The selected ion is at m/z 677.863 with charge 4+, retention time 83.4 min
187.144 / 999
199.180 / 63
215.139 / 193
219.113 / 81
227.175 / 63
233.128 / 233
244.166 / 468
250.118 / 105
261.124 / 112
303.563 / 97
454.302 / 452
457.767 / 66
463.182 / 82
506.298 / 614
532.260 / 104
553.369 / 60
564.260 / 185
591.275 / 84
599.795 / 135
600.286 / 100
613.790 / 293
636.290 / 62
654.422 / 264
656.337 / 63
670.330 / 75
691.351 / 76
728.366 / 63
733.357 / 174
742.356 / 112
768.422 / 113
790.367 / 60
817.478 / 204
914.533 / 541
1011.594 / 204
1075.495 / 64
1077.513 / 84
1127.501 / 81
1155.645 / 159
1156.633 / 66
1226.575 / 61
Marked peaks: 244.166 is y2; 454.302 is y4; 553.369 is y5; 654.422 is y6; 817.478 is y7; 914.533 is y8; 457.767 is y8 2+; 1011.594 is y9; 506.298 is y9 2+; 1155.645 is y11; 215.139 is b2; 187.144 is a2; 233.128 is PY-CO internal; 261.124 is PY internal; 463.182 is PYSD internal; 591.275 is PYSDK internal
Peptide: TIPYSDKLFEM[+15.9949]VLGSPPYTVPLPK
Match probability: 90%
Modifications: oxidation on M11
Formula: C128H198N26O36S
Intensity explained: 67%
Backbone bonds with an ion: 9 of 23
Protein: MICOS complex subunit MIC60 (IMMT, F1MXX0)
Measured neutral mass: 2707.423 Da

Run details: The sample was prepared from Bos taurus. Sample conditions: strain: German Holstein; material: kidney cortex and medulla; medium: total mixed ration, 15% crude protein. Cleaved with trypsin. For these measurements the instrument was Q Exactive HF.